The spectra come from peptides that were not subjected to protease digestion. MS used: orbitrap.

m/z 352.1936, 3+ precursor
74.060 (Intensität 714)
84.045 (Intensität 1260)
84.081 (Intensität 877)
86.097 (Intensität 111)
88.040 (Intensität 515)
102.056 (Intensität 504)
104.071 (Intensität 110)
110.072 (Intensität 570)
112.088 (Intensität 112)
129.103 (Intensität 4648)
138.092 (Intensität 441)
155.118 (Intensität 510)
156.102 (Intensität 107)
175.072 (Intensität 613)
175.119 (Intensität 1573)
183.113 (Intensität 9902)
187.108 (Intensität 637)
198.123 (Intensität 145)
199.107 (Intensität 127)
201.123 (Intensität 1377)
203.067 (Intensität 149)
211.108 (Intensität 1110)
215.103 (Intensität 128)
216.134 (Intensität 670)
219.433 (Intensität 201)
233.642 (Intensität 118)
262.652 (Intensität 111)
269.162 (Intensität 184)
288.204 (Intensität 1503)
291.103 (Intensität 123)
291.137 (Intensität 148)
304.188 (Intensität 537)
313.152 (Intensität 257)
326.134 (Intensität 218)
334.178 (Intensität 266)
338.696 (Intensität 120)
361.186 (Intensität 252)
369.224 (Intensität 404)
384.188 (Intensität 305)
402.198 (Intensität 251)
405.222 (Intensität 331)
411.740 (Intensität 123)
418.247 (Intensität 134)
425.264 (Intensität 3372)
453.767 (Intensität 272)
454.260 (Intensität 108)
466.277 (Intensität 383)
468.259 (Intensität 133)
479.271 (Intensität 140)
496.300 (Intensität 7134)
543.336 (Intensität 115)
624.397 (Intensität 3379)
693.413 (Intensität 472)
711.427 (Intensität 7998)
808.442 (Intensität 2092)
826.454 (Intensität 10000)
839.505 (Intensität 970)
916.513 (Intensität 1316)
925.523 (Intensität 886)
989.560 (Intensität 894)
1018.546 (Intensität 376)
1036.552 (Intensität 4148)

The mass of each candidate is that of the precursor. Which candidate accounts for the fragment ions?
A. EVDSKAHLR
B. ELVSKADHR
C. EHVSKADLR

It is A, EVDSKAHLR. How many b and y ions does each candidate match? 9 for A, 2 for B and 4 for C.

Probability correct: 99%
Fragment matches:
826.454,y7
711.427,y6
496.300,y4
624.397,y5
425.264,y3
808.442,y7-H2O
175.119,y1
288.204,y2
201.123,a2
84.045,imm E-H2O
211.108,b2-H2O
925.523,y8
84.081,imm K-NH3
216.134,internal-SK
187.108,internal-VD-CO
175.072,internal-DS-CO
110.072,imm H
304.188,y5-NH3++
88.040,imm D
102.056,a1
693.413,y6-H2O
405.222,y7-NH3++
384.188,b7++
402.198,internal-DSKA
326.134,b3-H2O
203.067,internal-DS
198.123,internal-SK-H2O
479.271,y4-NH3
215.103,internal-VD
112.088,imm R-NH3
86.097,imm L/I
454.260,y8-H2O++